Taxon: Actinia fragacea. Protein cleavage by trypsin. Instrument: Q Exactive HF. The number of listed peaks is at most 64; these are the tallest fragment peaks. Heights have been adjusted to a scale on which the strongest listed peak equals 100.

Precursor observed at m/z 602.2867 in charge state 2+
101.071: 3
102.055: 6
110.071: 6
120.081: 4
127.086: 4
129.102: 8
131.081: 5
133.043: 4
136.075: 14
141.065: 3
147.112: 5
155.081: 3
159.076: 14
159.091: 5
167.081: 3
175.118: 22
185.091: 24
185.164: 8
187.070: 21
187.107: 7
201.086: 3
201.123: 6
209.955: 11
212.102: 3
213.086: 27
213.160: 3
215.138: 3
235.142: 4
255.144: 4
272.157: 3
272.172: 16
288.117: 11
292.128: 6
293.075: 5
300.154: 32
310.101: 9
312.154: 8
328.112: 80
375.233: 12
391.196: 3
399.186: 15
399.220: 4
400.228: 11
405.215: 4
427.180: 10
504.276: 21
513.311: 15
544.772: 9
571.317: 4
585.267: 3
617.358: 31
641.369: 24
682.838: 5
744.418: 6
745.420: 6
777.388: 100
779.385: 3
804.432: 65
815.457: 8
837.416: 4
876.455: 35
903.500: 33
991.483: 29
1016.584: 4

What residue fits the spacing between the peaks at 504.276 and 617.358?
A residue mass of 113.084, that of leucine or isoleucine (L/I), matches the observed gap of 113.082.

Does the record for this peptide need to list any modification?
Yes: carbamidomethylation on C5.

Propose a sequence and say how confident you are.
DPDVC[Carbamidomethyl]IETVR (confidence 99%)

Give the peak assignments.
175.118 is y1; 375.233 is y3; 504.276 is y4; 617.358 is y5; 777.388 is y6; 876.455 is y7; 991.483 is y8; 544.772 is y9^2; 213.086 is b2; 328.112 is b3; 427.180 is b4; 310.101 is b3-18; 185.091 is a2; 399.186 is a4; 201.123 is int TV; 312.154 is int PDV; 585.267 is int PDVC[Carbamidomethyl]I; 102.055 is imm E; 133.043 is imm C(cam)

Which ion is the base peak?
Ion y6 is the peak at m/z 777.388: the last 6 residues (CIETVR), charge 1+.

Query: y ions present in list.
y1, y3, y4, y5, y6, y7, y8 and y9.

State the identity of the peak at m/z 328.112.
Peak m/z 328.112 -> b3: the first 3 residues (DPD), charge 1+.

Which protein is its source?
Betaine--homocysteine S-methyltransferase 1-like isoform X1 (LOC116297504, A0A6P8I1E8, Actinia tenebrosa), residues 213 to 222.